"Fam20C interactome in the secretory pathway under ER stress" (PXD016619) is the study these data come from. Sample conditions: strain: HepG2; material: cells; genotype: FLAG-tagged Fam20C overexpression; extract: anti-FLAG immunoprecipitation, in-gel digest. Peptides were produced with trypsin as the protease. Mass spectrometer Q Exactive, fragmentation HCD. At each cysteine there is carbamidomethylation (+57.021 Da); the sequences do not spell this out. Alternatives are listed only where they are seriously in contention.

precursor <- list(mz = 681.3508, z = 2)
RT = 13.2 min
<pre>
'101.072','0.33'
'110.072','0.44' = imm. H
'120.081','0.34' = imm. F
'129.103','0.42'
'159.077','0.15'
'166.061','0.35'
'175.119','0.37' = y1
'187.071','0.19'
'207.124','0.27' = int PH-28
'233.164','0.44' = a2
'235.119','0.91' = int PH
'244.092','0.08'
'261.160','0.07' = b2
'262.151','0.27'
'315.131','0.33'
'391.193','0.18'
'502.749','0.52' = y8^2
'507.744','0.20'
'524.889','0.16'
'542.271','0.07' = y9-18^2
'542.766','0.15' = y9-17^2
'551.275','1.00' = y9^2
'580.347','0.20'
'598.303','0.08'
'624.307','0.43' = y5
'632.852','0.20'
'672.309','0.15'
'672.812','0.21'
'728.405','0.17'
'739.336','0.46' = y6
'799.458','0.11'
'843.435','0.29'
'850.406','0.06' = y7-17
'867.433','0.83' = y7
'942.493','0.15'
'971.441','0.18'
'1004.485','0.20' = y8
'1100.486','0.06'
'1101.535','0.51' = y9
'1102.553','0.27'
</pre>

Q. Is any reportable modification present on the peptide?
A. Negative.

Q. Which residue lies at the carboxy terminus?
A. The residue is arginine (R).

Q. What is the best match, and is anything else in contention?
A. FIPHKDYTANR, probability 0.99

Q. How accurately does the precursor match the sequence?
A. -1.3 ppm, based on a calculated m/z of 681.3517.

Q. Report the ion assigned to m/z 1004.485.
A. Peak at m/z 1004.485, assigned y8: the last 8 residues (HKDYTANR), charge 1+.